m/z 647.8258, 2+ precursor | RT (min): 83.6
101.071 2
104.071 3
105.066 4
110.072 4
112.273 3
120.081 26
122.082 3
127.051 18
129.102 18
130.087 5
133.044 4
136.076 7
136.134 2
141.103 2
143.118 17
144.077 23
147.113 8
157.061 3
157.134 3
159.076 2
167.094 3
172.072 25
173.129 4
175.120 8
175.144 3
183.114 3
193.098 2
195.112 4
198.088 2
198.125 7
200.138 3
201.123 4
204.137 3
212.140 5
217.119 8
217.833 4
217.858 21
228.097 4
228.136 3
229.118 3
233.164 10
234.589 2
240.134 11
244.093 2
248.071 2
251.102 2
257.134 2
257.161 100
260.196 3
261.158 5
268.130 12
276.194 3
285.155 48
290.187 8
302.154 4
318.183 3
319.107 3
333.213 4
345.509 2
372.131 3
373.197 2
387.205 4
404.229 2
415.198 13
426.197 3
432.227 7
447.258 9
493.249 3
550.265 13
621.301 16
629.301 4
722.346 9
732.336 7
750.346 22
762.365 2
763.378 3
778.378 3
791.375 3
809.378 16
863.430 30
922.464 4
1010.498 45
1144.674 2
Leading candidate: (+57.02)-NLFIEAGC(+57.02)SVK
Confidence: fair, 80%
Marked peaks: a2 (257.161), b2 (285.155), y9 (1010.498), y8 (863.430), immonium F (120.081), b1 (172.072), a1 (144.077), y7 (750.346), y1-H2O (129.102), y6 (621.301), y5 (550.265), b3-NH3 (415.198), b2-NH3 (268.130), internal LF-CO (233.164), y1 (147.113), b3 (432.227), y7-H2O (732.336), y1-NH3 (130.087), internal LF (261.158), y3 (333.213), immonium C(cam) (133.044), y4 (493.249), internal C(+57.02)S (248.071), a3 (404.229)

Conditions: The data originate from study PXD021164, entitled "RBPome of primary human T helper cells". Material from Homo sapiens was analysed. Sample details: material: CD4+ T helper cells (TH0 culture); treatment: UV crosslinking; extract: oligo-dT RNA interactome capture eluate, RNase treated. enzyme=trypsin. Measured on Q Exactive HF (HCD).